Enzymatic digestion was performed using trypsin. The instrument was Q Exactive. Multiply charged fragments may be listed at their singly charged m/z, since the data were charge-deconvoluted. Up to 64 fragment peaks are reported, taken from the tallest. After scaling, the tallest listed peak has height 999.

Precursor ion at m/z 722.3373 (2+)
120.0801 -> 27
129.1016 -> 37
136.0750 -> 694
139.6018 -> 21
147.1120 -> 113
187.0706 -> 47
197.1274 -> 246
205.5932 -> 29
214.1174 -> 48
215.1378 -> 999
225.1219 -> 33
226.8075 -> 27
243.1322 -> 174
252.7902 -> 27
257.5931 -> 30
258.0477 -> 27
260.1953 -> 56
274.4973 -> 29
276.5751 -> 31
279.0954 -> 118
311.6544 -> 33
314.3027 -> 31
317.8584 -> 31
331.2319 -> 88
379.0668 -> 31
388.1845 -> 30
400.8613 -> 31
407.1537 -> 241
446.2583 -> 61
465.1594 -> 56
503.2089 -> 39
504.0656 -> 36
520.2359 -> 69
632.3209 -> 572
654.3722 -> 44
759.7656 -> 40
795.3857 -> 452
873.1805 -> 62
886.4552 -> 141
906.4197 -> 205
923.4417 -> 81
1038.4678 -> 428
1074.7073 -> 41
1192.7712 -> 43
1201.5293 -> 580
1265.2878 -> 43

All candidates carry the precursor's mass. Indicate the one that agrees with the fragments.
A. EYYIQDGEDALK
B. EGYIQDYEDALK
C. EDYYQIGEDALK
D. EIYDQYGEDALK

It is D, EIYDQYGEDALK. Matched fragment ions of the b and y series: 5 for A, 5 for B, 5 for C and 10 for D.

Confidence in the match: near certain, 99%
What each peak is:
mz,ion
129.1016,y1-18
136.0750,imm Y
147.1120,y1
187.0706,internal GE
215.1378,a2
225.1219,b2-18
243.1322,b2
260.1953,y2
279.0954,internal YD
331.2319,y3
388.1845,b3-18
407.1537,internal YDQ
446.2583,y4
465.1594,internal YGED
503.2089,b4-18
520.2359,internal IYDQ
632.3209,y6
795.3857,y7
906.4197,y8-17
923.4417,y8
1038.4678,y9
1201.5293,y10